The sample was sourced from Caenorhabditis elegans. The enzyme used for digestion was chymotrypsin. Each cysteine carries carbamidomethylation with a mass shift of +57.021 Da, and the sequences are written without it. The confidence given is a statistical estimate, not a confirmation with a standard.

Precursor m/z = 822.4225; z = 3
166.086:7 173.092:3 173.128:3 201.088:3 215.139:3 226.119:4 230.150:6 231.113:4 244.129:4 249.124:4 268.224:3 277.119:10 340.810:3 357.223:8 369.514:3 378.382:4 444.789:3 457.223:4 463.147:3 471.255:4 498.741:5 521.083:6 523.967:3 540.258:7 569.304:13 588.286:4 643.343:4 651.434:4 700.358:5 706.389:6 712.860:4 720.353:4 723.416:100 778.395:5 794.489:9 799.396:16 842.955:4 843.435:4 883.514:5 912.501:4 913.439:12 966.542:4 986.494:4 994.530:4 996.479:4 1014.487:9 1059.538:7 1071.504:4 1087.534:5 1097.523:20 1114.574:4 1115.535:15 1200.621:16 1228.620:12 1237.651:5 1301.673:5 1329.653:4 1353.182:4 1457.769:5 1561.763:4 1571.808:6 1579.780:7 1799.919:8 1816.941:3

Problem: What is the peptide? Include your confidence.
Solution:
#1 SLRPDTENTTITKNIDKTAAEF: 0.99

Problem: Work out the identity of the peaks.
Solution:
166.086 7 y1
173.092 3 none
173.128 3 a2
201.088 3 none
215.139 3 none
226.119 4 internal-TAA-H2O
230.150 6 none
231.113 4 none
244.129 4 internal-TAA
249.124 4 none
268.224 3 none
277.119 10 y2-H2O
340.810 3 none
357.223 8 b3
369.514 3 none
378.382 4 none
444.789 3 none
457.223 4 b8²⁺
463.147 3 none
471.255 4 internal-KNID
498.741 5 b9-H2O²⁺
521.083 6 none
523.967 3 none
540.258 7 none
569.304 13 b5
588.286 4 none
643.343 4 none
651.434 4 none
700.358 5 none
706.389 6 none
712.860 4 none
720.353 4 none
723.416 100 none
778.395 5 none
794.489 9 none
799.396 16 b7
842.955 4 b15²⁺
843.435 4 none
883.514 5 none
912.501 4 none
913.439 12 b8
966.542 4 none
986.494 4 a9
994.530 4 none
996.479 4 b9-H2O
1014.487 9 b9
1059.538 7 none
1071.504 4 none
1087.534 5 a10
1097.523 20 b10-H2O
1114.574 4 none
1115.535 15 b10
1200.621 16 a11
1228.620 12 b11
1237.651 5 y11
1301.673 5 none
1329.653 4 none
1353.182 4 none
1457.769 5 b13
1561.763 4 none
1571.808 6 b14
1579.780 7 none
1799.919 8 b16
1816.941 3 none